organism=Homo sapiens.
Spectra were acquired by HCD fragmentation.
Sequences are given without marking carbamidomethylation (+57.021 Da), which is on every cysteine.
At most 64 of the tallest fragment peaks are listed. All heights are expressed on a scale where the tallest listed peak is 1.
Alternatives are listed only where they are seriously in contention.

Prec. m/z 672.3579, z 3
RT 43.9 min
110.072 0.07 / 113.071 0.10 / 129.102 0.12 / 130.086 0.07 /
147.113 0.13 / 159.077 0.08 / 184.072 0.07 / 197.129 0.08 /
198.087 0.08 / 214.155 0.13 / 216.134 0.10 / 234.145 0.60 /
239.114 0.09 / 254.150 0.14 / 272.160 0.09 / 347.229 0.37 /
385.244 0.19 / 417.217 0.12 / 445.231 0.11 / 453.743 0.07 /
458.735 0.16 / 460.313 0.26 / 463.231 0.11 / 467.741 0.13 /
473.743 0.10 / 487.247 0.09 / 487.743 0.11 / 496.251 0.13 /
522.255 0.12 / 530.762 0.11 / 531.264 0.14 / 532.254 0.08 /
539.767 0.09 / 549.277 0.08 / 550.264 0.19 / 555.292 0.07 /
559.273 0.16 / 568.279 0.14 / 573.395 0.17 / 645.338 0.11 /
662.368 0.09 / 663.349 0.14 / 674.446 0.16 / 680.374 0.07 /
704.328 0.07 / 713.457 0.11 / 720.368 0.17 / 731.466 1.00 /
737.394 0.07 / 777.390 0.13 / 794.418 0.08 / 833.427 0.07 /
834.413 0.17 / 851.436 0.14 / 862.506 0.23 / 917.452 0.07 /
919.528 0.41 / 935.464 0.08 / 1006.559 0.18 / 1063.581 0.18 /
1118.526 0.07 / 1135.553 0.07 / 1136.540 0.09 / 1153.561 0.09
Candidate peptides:
1) QLTHSLGGGTGSGMGTLLLSK, possible
2) QLTHSLGGGTGSGMGTLLISK, possible
Mass alone cannot separate the I and L versions.
Precursor neutral mass: 2014.052 Da
Peak identities (first sequence):
- 110.072: Imm-H
- 129.102: y1-H2O+
- 130.086: y1-NH3+
- 147.113: y1+
- 159.077: int(GT)
- 214.155: a2+
- 216.134: y2-H2O+
- 234.145: y2+
- 239.114: int(TH)
- 254.150: int(GTL-H2O)
- 272.160: int(GTL)
- 347.229: y3+
- 385.244: int(GTLL)
- 417.217: b9-H2O++
- 460.313: y4+
- 463.231: b4-NH3+
- 467.741: b10-H2O++
- 496.251: b11-H2O++
- 539.767: b12-H2O++
- 549.277: b5-H2O+
- 550.264: b5-NH3+
- 568.279: b13-H2O++
- 573.395: y5+
- 662.368: b6-H2O+
- 663.349: b6-NH3+
- 674.446: y6+
- 680.374: b6+
- 713.457: y7-H2O+
- 720.368: b7-NH3+
- 731.466: y7+
- 737.394: b7+
- 777.390: b8-NH3+
- 794.418: b8+
- 833.427: b9-H2O+
- 834.413: b9-NH3+
- 851.436: b9+
- 862.506: y8+
- 919.528: y9+
- 935.464: b10-NH3+
- 1006.559: y10+
- 1063.581: y11+
- 1135.553: b13-H2O+
- 1136.540: b13-NH3+
- 1153.561: b13+